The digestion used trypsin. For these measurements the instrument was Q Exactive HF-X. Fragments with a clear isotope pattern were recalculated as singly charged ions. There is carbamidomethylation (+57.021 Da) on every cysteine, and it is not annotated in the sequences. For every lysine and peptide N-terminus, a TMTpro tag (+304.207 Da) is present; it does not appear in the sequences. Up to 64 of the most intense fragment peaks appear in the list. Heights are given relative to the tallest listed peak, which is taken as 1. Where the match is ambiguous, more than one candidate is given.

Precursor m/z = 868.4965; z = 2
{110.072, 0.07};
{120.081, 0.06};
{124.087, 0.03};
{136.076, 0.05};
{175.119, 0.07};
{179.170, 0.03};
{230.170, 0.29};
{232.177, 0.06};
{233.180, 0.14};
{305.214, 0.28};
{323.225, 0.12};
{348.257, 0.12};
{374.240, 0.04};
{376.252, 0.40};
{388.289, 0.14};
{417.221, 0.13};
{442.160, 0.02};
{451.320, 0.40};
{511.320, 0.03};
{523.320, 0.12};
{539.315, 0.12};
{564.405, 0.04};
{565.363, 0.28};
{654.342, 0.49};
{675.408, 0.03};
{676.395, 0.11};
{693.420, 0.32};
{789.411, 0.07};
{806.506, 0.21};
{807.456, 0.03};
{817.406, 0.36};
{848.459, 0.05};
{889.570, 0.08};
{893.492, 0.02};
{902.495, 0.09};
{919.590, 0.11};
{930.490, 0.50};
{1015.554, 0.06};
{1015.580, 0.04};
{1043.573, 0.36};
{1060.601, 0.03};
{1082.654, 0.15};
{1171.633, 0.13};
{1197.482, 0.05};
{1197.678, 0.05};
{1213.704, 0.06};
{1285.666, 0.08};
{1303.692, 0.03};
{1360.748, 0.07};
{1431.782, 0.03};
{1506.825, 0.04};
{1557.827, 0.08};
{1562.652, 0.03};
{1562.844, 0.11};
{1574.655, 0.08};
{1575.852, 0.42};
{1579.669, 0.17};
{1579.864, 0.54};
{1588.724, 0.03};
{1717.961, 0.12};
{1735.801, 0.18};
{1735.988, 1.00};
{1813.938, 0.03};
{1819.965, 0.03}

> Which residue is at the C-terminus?
Residue: lysine (K).

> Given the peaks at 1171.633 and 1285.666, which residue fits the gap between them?
A residue mass of 114.043, that of asparagine (N), matches the observed gap of 114.033.

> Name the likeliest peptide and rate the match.
AYDYLIQNK
P(correct): 99%

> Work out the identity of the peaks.
1735.988 [p]; 930.490 [b5]; 654.342 [b3]; 376.252 [b1]; 451.320 [y1]; 1043.573 [b6]; 817.406 [b4]; 693.420 [y3]; 565.363 [y2]; 305.214 [tag ion]; 806.506 [y4]; 1082.654 [y6]; 1171.633 [b7]; 539.315 [b2]; 348.257 [a1]; 676.395 [y3-NH3]; 919.590 [y5]; 902.495 [a5]; 1285.666 [b8]; 1360.748 [y8]; 789.411 [a4]; 1197.678 [y7]; 136.076 [Imm-Y]; 1015.580 [a6]; 675.408 [y3-H2O]; 511.320 [a2]; 442.160 [int(YDY)]

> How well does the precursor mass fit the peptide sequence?
The theoretical m/z is 868.4974, which gives an error of -1.0 ppm.